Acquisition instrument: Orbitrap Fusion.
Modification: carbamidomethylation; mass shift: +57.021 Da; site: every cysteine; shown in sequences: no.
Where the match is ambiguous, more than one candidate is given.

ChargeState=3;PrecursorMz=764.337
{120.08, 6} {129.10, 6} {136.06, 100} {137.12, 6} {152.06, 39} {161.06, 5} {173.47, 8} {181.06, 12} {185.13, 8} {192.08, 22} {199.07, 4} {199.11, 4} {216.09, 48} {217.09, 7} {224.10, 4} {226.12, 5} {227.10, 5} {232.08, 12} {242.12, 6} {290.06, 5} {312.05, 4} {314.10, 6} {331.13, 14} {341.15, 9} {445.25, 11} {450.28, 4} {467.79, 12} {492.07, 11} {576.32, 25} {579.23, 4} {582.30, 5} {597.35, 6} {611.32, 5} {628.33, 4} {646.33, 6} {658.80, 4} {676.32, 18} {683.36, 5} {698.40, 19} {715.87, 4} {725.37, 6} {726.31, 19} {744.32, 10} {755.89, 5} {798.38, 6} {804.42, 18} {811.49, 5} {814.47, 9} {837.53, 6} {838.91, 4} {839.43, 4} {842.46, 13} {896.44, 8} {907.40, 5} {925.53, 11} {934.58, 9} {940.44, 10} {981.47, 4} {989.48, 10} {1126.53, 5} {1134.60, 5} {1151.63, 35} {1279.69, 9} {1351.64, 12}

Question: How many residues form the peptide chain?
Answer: Number of residues: 21.

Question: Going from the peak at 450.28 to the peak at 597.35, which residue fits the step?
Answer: Measured gap 147.07 versus residue mass 147.07: a match to phenylalanine (F).

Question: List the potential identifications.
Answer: SQDADS[Phospho]PGSSGAPENLTFK[Label:13C(6)15N(2)]ER[Label:13C(6)15N(4)]
Posterior probability: 99%

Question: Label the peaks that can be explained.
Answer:
185.13 → y1
450.28 → y3
597.35 → y4
698.40 → y5
811.49 → y6
925.53 → y7
1151.63 → y9
576.32 → y9++
1279.69 → y11
755.89 → y14++
804.42 → y15++
331.13 → b3
1134.60 → y9-NH3
896.44 → y17-H3PO4++
989.48 → y19-H3PO4++
199.07 → b2-NH3
314.10 → b3-NH3
940.44 → b19-H3PO4++
224.10 → int PGS-H2O
226.12 → int GAP
242.12 → int PGS
341.15 → int PEN
120.08 → immonium F

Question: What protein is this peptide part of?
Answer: Afadin (AFDN, P55196), residues 1774 to 1794.

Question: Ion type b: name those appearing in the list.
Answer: b3.

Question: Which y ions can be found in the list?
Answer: y1, y3, y4, y5, y6, y7, y9, y11, y14 and y15.

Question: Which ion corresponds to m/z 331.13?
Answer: m/z 331.13 corresponds to b3, i.e. the first 3 residues (SQD), charge 1+.